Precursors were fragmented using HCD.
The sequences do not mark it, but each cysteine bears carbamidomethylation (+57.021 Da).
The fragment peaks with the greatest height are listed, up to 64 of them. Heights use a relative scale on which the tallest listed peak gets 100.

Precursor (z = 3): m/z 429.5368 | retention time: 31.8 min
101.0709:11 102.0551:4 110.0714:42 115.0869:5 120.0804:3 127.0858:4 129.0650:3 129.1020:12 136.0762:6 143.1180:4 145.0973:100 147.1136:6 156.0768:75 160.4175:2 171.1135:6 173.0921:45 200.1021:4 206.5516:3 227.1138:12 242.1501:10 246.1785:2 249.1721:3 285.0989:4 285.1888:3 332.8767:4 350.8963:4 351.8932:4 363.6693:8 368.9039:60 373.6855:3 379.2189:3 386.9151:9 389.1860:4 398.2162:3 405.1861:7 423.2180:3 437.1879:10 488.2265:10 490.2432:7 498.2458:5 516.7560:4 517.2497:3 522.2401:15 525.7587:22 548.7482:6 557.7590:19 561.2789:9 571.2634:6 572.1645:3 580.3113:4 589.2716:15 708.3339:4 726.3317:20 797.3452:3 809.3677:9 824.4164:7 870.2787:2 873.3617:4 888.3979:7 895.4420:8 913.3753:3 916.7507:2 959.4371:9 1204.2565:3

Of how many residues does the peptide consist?
The peptide is 12 residues long.

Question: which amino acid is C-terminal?
It is histidine (H).

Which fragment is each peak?
int(AG-CO) at 101.0709 | imm H at 110.0714 | imm F at 120.0804 | int(AG) at 129.0650 | int(GL-CO) at 143.1180 | a2+ at 145.0973 | y1+ at 156.0768 | int(GL) at 171.1135 | b2+ at 173.0921 | int(AAG) at 200.1021 | y2+ at 227.1138 | int(AGL) at 242.1501 | int(M(ox)H) at 285.0989 | y6++ at 363.6693 | int(AGLM(ox)) at 389.1860 | y7-CH4SO++ at 405.1861 | y7++ at 437.1879 | y4+ at 488.2265 | y9-CH4SO++ at 490.2432 | y9++ at 522.2401 | y10-CH4SO++ at 525.7587 | y10-H2O++ at 548.7482 | y10++ at 557.7590 | y5-H2O+ at 571.2634 | y5+ at 589.2716 | y6+ at 726.3317 | y7-CH4SO+ at 809.3677 | y7+ at 873.3617

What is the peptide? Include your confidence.
TAAGLM(ox)HTFNAH
P(correct): 99%
Alternative assignments: n/a

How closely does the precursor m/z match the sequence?
The calculated value is m/z 429.5364, and the resulting error is +0.9 ppm.